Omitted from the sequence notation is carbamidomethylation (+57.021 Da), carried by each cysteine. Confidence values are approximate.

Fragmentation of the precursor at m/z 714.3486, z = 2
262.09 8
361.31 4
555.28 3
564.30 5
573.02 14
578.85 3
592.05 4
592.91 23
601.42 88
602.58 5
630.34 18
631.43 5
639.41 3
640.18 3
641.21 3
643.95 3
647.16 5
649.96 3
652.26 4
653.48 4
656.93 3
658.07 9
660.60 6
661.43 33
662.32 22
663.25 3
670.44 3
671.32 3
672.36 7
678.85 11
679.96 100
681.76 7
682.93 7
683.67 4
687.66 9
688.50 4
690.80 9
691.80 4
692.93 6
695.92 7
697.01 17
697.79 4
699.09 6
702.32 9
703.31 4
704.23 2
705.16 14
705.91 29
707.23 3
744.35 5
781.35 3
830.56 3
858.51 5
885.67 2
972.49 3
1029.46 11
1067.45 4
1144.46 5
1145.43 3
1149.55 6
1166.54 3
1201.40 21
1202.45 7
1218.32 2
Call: IIGN(deam)GNNNGPDVSR (secure)
PTMs: deamidation on N4
Formula: C57H94N20O23
Mass error: +1.8 ppm
Explained intensity: 37%
Bonds covered: 9 of 13
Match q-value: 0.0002
Order not shown by the fragments: G9-D11, S13-R14
Assignments:
262.09 8 y(2)+
361.31 4 y(3)+
555.28 3 y(5)-H2O+
564.30 5 n/a
573.02 14 y(5)+ or y(11)++
578.85 3 n/a
592.05 4 n/a
592.91 23 n/a
601.42 88 y(12)++
602.58 5 n/a
630.34 18 y(6)+
631.43 5 y(6)+ isotope
639.41 3 n/a
640.18 3 n/a
641.21 3 n/a
643.95 3 n/a
647.16 5 n/a
649.96 3 n/a
652.26 4 n/a
653.48 4 n/a
656.93 3 n/a
658.07 9 y(13)++
660.60 6 n/a
661.43 33 n/a
662.32 22 n/a
663.25 3 n/a
670.44 3 n/a
671.32 3 n/a
672.36 7 n/a
678.85 11 n/a
679.96 100 n/a
681.76 7 n/a
682.93 7 n/a
683.67 4 n/a
687.66 9 n/a
688.50 4 n/a
690.80 9 n/a
691.80 4 n/a
692.93 6 n/a
695.92 7 n/a
697.01 17 n/a
697.79 4 n/a
699.09 6 n/a
702.32 9 n/a
703.31 4 n/a
704.23 2 n/a
705.16 14 precursor-H2O++
705.91 29 n/a
707.23 3 n/a
744.35 5 y(7)+
781.35 3 b(8)-NH3+
830.56 3 n/a
858.51 5 n/a
885.67 2 n/a
972.49 3 y(9)+
1029.46 11 y(10)+
1067.45 4 b(11)+
1144.46 5 y(11)+
1145.43 3 y(11)+ isotope
1149.55 6 b(12)-NH3+
1166.54 3 b(12)+
1201.40 21 y(12)+
1202.45 7 y(12)+ isotope
1218.32 2 n/a

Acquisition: Species of origin: Eubacterium limosum. Conditions of this sample: strain: ATCC 8486; genome: CP019962.1; material: cells; treatment: gamma-butyrobetaine as growth substrate; dose: 50 mM; medium: defined anaerobic low salt medium. Enzymatic digestion was performed using trypsin. The mass spectrometer used for acquisition was Orbitrap Fusion. Expect fragment mass errors of up to 0.5 m/z.